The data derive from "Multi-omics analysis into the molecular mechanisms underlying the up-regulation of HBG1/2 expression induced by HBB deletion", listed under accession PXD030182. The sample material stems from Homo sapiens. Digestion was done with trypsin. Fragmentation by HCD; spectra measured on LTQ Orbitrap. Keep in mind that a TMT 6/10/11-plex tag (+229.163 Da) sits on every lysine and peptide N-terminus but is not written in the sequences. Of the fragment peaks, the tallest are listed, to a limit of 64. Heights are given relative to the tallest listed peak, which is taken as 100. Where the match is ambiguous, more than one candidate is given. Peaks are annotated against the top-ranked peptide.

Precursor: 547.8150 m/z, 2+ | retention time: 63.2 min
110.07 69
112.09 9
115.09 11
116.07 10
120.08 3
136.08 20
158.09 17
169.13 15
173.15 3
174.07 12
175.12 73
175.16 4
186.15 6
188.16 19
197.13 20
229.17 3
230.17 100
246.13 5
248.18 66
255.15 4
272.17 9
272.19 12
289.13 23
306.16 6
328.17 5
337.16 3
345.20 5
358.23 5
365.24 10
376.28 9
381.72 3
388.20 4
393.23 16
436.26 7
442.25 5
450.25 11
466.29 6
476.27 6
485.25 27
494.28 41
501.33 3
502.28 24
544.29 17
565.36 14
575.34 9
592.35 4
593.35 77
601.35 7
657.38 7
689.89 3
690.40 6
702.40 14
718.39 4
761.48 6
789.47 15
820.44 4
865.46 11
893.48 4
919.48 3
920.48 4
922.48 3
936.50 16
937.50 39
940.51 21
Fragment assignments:
y1	175.12
y2	306.16
y4	502.28
y5	601.35
y6	702.40
b1	393.23
b2	494.28
b3	593.35
b4	690.40
b5	789.47
y1-NH3	158.09
y2-NH3	289.13
y3-NH3	388.20
y4-NH3	485.25
b2-H2O	476.27
b3-H2O	575.34
a1	365.24
a2	466.29
a3	565.36
a5	761.48
int. VP-CO	169.13
int. VP	197.13
int. PVM	328.17
imm(R-NH3)	112.09
imm(Y)	136.08
intact tag	230.17
Top hit: YTVPVMR
Match probability: 99%
Other candidates: nothing close
Formula: C47[13C]4H84N11[15N]O12S | Bond coverage: 6 of 6 | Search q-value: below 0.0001 | From protein: Mediator of RNA polymerase II transcription subunit 12 (MED12, Q93074) | Residues: 149-155 | Neutral mass: 1093.615 Da | Order taken from the database: none